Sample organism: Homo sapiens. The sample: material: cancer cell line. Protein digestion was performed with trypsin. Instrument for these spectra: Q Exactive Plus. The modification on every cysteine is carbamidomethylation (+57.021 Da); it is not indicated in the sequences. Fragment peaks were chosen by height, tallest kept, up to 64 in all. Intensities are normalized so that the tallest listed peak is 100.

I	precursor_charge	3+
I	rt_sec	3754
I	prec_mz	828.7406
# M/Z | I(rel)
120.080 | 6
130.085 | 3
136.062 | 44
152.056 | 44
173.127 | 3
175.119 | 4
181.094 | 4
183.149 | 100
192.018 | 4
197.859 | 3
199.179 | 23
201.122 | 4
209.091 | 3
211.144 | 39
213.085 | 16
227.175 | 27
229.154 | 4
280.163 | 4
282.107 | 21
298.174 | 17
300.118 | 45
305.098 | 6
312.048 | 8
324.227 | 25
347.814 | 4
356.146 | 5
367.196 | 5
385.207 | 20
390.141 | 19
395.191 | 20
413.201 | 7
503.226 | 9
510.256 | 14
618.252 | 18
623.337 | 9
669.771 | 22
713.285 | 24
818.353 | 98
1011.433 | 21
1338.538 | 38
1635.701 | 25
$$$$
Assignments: [(130.085, "y1-NH3+"), (173.127, "internal SL-CO"), (183.149, "internal LP-CO"), (199.179, "a2+"), (201.122, "internal SL"), (211.144, "internal LP"), (213.085, "internal PD"), (227.175, "b2+"), (280.163, "internal SLP-H2O"), (282.107, "internal PDS-H2O"), (298.174, "internal SLP"), (300.118, "internal PDS"), (324.227, "b3+"), (390.141, "y2+"), (413.201, "internal IPDS"), (503.226, "y3+"), (510.256, "internal PIPDS"), (618.252, "y4+"), (623.337, "internal PIPDSL"), (669.771, "y11++"), (713.285, "y12++"), (818.353, "y14++"), (1011.433, "y8+"), (1338.538, "y11+"), (1635.701, "y14+")]
Assignment: LLPIPDSLPISPDDGQHADIY[+79.9663]K
Chance of being right: 90%
Monoisotopic mass: 2483.1985 Da | Error: +0.6 ppm | Matched intensity: 77% | Backbone bonds with an ion: 9 of 21 | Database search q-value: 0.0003 | From protein: Run domain Beclin-1-interacting and cysteine-rich domain-containing protein (RUBCN, Q92622) | Position in protein: 661-682